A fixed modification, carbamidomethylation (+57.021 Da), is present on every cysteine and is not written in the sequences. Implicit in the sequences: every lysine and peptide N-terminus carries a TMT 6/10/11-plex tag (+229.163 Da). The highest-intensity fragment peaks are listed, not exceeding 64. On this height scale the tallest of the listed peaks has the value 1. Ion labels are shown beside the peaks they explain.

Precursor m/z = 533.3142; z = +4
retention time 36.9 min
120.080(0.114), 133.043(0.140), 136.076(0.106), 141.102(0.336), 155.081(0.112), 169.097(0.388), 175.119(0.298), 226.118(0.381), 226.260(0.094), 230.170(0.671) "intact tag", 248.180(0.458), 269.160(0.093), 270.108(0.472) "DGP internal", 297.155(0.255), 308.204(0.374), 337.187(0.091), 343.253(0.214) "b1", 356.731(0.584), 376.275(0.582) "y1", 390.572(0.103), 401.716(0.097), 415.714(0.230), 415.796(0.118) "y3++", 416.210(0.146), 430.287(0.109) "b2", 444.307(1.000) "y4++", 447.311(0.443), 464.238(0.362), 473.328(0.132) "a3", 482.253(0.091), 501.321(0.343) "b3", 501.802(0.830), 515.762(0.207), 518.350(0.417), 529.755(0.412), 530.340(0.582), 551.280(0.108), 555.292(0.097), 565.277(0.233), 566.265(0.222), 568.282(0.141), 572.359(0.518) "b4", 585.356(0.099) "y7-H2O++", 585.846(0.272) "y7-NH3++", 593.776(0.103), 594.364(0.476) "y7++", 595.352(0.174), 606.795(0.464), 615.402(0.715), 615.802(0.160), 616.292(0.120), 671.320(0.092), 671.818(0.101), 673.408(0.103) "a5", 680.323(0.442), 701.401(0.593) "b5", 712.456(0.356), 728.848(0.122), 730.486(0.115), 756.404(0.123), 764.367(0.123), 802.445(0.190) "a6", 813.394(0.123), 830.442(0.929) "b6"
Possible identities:
  LSAAEEIQGDGPKK: 99%
Modified residues: only the fixed ones; Monoisotopic mass: 2129.2301 Da; Share of listed intensity explained: 36%; Bond coverage: 10 of 13; Protein: Protein PAT1 homolog 1 (PATL1, Q86TB9); Location: 443-456; Species: Homo sapiens; Measured neutral mass: 2129.228 Da; Order not shown by the fragments: Q8-D10, P12-K13

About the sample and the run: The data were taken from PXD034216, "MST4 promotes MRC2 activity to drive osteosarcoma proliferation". Material from Homo sapiens was analysed. Sample conditions: strain: SaOS-2; material: osteosarcoma cells; tmt mix: MST4 overexpression and empty vector control, three replicates each. Cleaved with trypsin. Tandem mass spectra were obtained on Orbitrap Fusion by means of HCD fragmentation.